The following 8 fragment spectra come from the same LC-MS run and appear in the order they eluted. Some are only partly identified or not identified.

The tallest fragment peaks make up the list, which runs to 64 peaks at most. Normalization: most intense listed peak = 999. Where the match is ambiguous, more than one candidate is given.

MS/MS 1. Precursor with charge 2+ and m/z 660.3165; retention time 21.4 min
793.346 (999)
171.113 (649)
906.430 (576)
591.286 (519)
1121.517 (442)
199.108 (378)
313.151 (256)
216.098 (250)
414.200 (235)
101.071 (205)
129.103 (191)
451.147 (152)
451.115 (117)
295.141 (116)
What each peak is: y5 591.286, y7 793.346, y8 906.430, y10 1121.517, b2 199.108, b4 414.200, a2 171.113, int SQ 216.098, int PSQ-H2O 295.141, int PSQ 313.151, imm(Q) 101.071
Top candidate: TPSQLSDNSSRQ
Match confidence: 90%
Calculated mass: 1318.6113 Da
Precursor error: +5.4 ppm
Matched intensity: 91%
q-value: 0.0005
Order not shown by the fragments: T1-P2, S3-Q4, S6-D7, N8-Q12

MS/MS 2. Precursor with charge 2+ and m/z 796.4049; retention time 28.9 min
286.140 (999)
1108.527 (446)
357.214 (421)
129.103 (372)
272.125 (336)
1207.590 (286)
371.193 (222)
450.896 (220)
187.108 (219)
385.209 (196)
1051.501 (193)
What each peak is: y11 1051.501, y12 1108.527, y13 1207.590, b3 286.140, b4 385.209, y1-H2O 129.103, y2-NH3 187.108, a4 357.214, int GDV 272.125, int GDVV 371.193
Top candidate: IGDVVGSSGATQQTSGK
Match confidence: 90%
Calculated mass: 1590.7849 Da
Precursor error: +6.5 ppm
Matched intensity: 94%
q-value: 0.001
Order not shown by the fragments: I1-D3, S7-K17

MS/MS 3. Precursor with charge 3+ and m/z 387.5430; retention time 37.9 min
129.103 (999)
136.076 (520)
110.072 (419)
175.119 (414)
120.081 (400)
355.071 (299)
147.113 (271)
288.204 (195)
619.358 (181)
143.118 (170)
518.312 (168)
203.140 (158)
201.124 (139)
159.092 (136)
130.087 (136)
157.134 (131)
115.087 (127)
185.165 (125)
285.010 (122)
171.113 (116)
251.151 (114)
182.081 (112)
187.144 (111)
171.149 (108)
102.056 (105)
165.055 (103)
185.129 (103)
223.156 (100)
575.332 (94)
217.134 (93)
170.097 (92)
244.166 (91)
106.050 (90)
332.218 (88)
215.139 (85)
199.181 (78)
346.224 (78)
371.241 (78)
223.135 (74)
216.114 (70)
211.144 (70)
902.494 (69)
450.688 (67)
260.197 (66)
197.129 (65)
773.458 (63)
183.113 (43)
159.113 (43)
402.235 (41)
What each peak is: none made
Top candidate: not identified

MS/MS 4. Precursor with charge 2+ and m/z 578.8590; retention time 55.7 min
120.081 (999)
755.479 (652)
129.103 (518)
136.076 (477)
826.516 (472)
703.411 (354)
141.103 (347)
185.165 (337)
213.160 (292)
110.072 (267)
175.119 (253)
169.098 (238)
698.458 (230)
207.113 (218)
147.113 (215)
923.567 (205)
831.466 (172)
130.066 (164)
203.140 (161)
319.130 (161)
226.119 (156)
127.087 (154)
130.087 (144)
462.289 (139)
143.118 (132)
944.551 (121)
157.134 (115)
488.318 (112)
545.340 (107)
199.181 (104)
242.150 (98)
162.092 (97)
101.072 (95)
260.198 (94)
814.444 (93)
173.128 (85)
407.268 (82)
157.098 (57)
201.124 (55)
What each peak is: y1 175.119, y5 545.340, y7 703.411, y8 831.466, y9 944.551, b2 213.160, y8-NH3 814.444, a2 185.165, imm(Q) 101.072
Top candidate: VLLQSALSLGR
Match confidence: 95%
Calculated mass: 1155.6976 Da
Precursor error: +5.1 ppm
Matched intensity: 21%
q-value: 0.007
From protein: RUN and FYVE domain-containing protein 1 (RUFY1, A0A9L0SXY9)
Position in protein: 120-130
Taxon: Equus caballus
Order not shown by the fragments: V1-L2, S5-A6, L7-G10
Likely interfering peptide: FSPAGPILSIR, charge 2, m/z 579.34; its peaks: y4 488.318, y6 698.458, y7 755.479, y8 826.516, y9 923.567

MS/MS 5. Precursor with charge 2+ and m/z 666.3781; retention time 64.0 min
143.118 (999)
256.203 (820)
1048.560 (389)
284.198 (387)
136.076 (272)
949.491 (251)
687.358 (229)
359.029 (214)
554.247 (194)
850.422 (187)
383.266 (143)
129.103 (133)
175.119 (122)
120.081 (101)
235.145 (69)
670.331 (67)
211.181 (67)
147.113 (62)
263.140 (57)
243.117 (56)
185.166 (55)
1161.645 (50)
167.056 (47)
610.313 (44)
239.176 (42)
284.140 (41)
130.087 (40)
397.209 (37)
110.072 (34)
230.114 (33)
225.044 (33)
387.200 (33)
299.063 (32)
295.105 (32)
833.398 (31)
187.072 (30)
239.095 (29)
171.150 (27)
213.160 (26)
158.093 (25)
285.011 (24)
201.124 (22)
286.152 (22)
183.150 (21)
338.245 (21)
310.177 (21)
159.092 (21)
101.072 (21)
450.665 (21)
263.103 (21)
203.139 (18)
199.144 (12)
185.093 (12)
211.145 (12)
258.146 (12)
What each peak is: none made
Top candidate: not identified

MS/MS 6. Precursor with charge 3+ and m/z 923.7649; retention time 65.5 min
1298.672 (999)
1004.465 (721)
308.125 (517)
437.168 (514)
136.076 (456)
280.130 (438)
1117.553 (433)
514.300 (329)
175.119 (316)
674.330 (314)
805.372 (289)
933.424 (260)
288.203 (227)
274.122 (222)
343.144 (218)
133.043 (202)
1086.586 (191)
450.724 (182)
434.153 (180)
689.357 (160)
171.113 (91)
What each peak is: y1 175.119, y2 288.203, y4 514.300, y5 674.330, y6 805.372, y7 933.424, y8 1004.465, y9 1117.553, b2 274.122, b3 434.153, int IG 171.113, imm(C(cam)) 133.043, imm(Y) 136.076
Top candidate: IC[+57.0215]C[+57.0215]IGAGYVGGPTC[+57.0215]SVIAQMC[+57.0215]PEIR
Match confidence: 90%
Calculated mass: 2768.2577 Da
Precursor error: +5.5 ppm
Matched intensity: 56%
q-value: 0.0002
From protein: UDP-glucose 6-dehydrogenase (UGDH, A0A3Q2HZR9)
Position in protein: 16-40
Taxon: Equus caballus
Order not shown by the fragments: I1-C2, I4-V16, P22-E23

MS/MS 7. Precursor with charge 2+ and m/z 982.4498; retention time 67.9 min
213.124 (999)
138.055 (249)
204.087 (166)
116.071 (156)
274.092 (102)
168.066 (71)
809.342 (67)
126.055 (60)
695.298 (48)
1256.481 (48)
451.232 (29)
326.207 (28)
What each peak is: y1 116.071, y2 213.124, y3 326.207, b12 1256.481, int PGPAQ 451.232
Top candidate: SAEC[+57.0215]PGPAQEDNPWVLPP
Match confidence: 60%
Lower-ranked matches: another sequence or form 40%

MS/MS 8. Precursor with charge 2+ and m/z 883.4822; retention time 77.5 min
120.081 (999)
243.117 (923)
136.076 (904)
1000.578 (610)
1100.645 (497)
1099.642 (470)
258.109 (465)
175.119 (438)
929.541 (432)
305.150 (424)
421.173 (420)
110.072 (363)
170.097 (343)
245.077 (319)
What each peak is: y1 175.119, y8 929.541, y9 1000.578, y10 1099.642, b2 258.109, b3 421.173, imm(F) 120.081, imm(Y) 136.076, y10 isotope 1100.645
Top candidate: QEYFVVAATLQDIIR
Match confidence: 90%
Calculated mass: 1764.9410 Da
Precursor error: +5.0 ppm
Matched intensity: 69%
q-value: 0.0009
Order not shown by the fragments: Q1-E2, F4-V5, A8-I14

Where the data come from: Source species: Equus caballus. The peptides come from proteins digested with trypsin. MS instrument: Q Exactive.